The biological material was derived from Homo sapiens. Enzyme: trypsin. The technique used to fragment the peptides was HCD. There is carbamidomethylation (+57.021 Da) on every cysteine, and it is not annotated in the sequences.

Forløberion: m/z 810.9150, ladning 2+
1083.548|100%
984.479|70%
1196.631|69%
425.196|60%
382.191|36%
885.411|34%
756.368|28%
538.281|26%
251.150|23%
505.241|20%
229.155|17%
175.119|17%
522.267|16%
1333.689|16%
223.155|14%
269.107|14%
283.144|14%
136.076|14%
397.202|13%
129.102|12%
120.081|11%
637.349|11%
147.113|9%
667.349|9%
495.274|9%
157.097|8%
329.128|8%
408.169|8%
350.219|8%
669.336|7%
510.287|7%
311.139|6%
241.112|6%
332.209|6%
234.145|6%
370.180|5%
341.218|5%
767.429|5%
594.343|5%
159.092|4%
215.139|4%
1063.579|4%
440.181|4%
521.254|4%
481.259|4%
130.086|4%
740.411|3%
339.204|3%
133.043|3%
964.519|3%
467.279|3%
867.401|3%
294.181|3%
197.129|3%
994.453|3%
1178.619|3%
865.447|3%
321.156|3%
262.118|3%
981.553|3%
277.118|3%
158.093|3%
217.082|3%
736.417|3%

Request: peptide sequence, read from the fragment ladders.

From precursor m/z 810.9150 and charge 2+, the neutral mass comes to 1619.815 Da.

Take water plus a proton (19.018) as the start and read the y series from the C-terminus:
y1 175.119: +156.101 = R
y(n) 522.267: +347.148 = a gap, left open
y(n) 669.336: +147.069 = F
y(n) 756.368: +87.032 = S
y(n) 885.411: +129.043 = E
y(n) 984.479: +99.068 = V
y(n) 1083.548: +99.069 = V
y(n) 1333.689: +250.141 = perhaps H + L/I (order unknown)
The gap from the last y ion to the whole peptide (MH+) is 287.13, which corresponds to perhaps M + R, or T + W (order unknown)

Take a proton (1.007) as the start and read the b series from the N-terminus:
b(n) 157.097: +156.090 = perhaps R, or G + V (order unknown)
b(n) 425.196: +268.099 = perhaps H + M (order unknown)
b(n) 538.281: +113.085 = L/I
b(n) 637.349: +99.068 = V
b(n) 736.417: +99.068 = V

Between the cleavages of b 157.097 and y 1333.689, by the precursor mass: 131.04 = M
Between the cleavages of b 425.196 and y 1333.689, by the precursor mass: 137.06 = H

These singly charged ions give only part of the sequence: [156.090 Da]MHLVVESF[347.148 Da]R. Read L as L or I.

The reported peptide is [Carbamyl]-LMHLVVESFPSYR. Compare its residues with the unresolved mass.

[Carbamyl]-L weighs 156.090, for the gap of 156.090.
PSY weighs 347.148, for the gap of 347.148.
Its calculated mass is 1619.813 Da, and the precursor gives 1619.815.

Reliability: high, 99%
What each peak is:
| m/z | ion |
|---|---|
| 1083.55 | y9 |
| 984.48 | y8 |
| 425.20 | b3 |
| 382.19 | int MHL |
| 885.41 | y7 |
| 756.37 | y6 |
| 538.28 | b4 |
| 251.15 | int HL |
| 505.24 | y4-NH3 |
| 175.12 | y1 |
| 522.27 | y4 |
| 1333.69 | y11 |
| 223.16 | int HL-CO |
| 269.11 | int MH |
| 136.08 | imm. Y |
| 397.20 | a3 |
| 129.10 | a1 |
| 120.08 | imm. F |
| 637.35 | b5 |
| 667.35 | y11^2 |
| 157.10 | b1 |
| 350.22 | int HLV |
| 669.34 | y5 |
| 510.29 | a4 |
| 241.11 | int MH-CO |
| 481.26 | int MHLV |
| 867.40 | y7-H2O |
| 321.16 | y2-NH3 |
| 158.09 | y1-NH3 |
| 217.08 | int ES |
| 736.42 | b6 |